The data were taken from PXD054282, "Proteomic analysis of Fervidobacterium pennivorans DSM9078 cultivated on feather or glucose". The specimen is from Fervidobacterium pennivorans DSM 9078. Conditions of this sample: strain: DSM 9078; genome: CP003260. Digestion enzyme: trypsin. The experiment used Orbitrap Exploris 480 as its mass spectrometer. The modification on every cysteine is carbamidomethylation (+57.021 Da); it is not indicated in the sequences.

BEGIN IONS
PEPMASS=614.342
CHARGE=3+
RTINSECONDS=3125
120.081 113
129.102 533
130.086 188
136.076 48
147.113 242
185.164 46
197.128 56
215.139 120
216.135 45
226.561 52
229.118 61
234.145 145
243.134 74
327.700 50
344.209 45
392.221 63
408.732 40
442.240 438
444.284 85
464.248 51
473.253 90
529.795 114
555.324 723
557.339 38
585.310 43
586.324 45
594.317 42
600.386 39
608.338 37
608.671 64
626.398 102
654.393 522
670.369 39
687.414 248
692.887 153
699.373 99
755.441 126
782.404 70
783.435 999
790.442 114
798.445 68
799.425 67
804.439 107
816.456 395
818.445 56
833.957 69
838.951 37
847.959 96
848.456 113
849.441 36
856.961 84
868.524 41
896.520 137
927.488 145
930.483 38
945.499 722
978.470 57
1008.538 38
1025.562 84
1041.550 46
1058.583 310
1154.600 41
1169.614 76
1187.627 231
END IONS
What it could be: {"RIGDIVEIEESRPLSK": "99%"}
Monoisotopic mass: 1840.0054 Da
Protein: Small ribosomal subunit protein uS17 (rpsQ, H9UD88)
Taxon: Fervidobacterium pennivorans
Observed mass: 1840.004 Da
Fragment matches: 147.113 (y1) | 234.145 (y2) | 444.284 (y4) | 600.386 (y5) | 687.414 (y6) | 344.209 (y6++) | 816.456 (y7) | 408.732 (y7++) | 945.499 (y8) | 473.253 (y8++) | 1058.583 (y9) | 529.795 (y9++) | 1187.627 (y10) | 594.317 (y10++) | 442.240 (b4) | 555.324 (b5) | 654.393 (b6) | 327.700 (b6++) | 783.435 (b7) | 392.221 (b7++) | 896.520 (b8) | 1025.562 (b9) | 1154.600 (b10) | 699.373 (b12++) | 804.439 (b14++) | 847.959 (b15++) | 129.102 (y1-H2O) | 130.086 (y1-NH3) | 216.135 (y2-H2O) | 798.445 (y7-H2O) | 799.425 (y7-NH3) | 927.488 (y8-H2O) | 464.248 (y8-H2O++) | 1041.550 (y9-NH3) | 1169.614 (y10-H2O) | 585.310 (y10-H2O++) | 833.957 (y15-H2O++) | 1008.538 (b9-NH3) | 838.951 (b15-H2O++) | 626.398 (a6) | 755.441 (a7) | 868.524 (a8) | 608.338 (parent-H2O+++) | 608.671 (parent-NH3+++) | 215.139 (int. EI-CO) | 229.118 (int. DI) | 243.134 (int. EI) | 848.456 (b15++ isotope)